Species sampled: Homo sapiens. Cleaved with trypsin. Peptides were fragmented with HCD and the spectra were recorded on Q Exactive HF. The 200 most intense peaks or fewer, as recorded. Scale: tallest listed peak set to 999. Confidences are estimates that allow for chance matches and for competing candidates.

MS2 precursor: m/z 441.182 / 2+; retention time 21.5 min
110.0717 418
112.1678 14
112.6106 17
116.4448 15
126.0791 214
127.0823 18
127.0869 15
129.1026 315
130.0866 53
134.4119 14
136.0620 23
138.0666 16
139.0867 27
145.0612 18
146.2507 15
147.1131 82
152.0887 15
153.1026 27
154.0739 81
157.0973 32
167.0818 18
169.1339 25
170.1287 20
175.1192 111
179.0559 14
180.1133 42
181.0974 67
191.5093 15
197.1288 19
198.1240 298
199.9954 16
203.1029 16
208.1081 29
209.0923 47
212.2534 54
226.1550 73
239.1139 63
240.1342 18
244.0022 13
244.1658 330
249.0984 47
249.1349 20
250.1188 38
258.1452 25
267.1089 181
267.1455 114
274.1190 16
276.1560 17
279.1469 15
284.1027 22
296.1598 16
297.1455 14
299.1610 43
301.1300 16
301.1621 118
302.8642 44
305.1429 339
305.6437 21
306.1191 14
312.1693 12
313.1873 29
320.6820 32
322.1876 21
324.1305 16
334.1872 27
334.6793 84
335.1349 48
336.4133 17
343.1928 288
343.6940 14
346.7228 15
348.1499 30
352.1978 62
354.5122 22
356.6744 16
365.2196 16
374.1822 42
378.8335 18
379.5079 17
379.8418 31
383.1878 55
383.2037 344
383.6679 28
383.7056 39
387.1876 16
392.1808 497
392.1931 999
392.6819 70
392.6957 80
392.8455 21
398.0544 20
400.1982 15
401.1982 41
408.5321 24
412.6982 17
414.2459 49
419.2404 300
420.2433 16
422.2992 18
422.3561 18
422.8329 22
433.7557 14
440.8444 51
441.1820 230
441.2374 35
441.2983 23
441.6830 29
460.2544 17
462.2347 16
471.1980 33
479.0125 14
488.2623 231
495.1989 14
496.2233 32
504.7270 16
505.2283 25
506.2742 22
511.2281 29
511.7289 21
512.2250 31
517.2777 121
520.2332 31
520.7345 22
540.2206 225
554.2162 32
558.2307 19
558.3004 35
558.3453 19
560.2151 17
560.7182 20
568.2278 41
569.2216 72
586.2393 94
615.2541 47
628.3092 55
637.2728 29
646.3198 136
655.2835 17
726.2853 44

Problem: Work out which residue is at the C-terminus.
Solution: The residue is lysine (K).

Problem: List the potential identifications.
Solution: HEGFS[Phospho]PK (prob. 0.99)

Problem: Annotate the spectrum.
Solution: prec-H3PO4^2 = 392.19 | imm. H = 110.07 | y2 = 244.17 | y1-H2O = 129.10 | prec^2 = 441.18 | b5-H3PO4 = 540.22 | b2 = 267.11 | y6-H3PO4 = 646.32 | y5-H3PO4 = 517.28 | y1 = 147.11 | prec-H3PO4^2 M+1 = 392.70 | y2-H2O = 226.16 | a2 = 239.11 | y1-NH3 = 130.09 | y5 = 615.25 | b2-H2O = 249.10 | y6-H2O = 726.29 | b4 = 471.20 | b6-H3PO4 = 637.27 | y3-H3PO4 = 313.19 | prec^2 M+1 = 441.68 | y4 = 558.23 | y4-H3PO4 = 460.25 | b3 = 324.13 | b3-H2O = 306.12

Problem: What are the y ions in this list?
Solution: y1, y2, y4 and y5.

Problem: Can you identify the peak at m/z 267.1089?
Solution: m/z 267.1089 represents b2, namely the first 2 residues (HE), charge 1+.

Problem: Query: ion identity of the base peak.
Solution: The peak at m/z 392.1931 is prec-H3PO4^2: the whole peptide after loss of phosphoric acid.